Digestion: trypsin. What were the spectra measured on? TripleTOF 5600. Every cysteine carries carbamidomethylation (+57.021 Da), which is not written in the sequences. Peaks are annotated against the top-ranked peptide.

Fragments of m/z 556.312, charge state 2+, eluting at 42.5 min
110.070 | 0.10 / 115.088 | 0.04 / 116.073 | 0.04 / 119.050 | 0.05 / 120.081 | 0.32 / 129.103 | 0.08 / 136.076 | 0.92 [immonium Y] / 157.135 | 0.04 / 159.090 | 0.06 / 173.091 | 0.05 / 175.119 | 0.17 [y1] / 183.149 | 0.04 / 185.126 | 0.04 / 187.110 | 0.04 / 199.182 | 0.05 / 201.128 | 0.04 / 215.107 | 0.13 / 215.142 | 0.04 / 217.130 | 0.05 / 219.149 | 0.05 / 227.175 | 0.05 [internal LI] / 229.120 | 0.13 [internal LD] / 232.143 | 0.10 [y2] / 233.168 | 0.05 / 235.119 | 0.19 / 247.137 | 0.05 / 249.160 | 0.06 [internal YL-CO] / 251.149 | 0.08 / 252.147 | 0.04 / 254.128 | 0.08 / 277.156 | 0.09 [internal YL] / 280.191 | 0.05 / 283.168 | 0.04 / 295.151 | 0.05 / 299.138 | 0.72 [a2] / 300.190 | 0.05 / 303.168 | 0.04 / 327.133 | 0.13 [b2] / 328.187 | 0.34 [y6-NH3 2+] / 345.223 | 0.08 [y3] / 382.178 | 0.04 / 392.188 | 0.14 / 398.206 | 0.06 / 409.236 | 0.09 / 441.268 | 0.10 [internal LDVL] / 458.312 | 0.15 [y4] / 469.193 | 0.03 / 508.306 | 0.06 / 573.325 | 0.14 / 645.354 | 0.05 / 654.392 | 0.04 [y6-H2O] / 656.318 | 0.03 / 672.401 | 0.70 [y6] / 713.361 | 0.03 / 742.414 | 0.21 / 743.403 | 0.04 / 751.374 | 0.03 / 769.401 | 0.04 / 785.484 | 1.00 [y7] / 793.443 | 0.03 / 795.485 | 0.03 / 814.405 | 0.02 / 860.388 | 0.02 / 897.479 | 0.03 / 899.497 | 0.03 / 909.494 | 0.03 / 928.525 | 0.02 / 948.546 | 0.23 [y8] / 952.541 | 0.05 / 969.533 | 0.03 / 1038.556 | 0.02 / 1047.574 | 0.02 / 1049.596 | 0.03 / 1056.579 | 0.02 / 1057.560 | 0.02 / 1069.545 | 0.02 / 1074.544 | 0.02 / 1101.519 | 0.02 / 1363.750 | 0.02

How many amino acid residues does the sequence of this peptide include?
9 residues long.

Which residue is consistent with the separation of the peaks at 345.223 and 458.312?
Taking the difference yields 113.089, in agreement with leucine or isoleucine (L/I), residue mass 113.084.

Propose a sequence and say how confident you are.
YYLDVLIGR
Match probability: 99%
Other contenders: none in contention

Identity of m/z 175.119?
The m/z 175.119 peak is y1, meaning the last residue (R), charge 1+.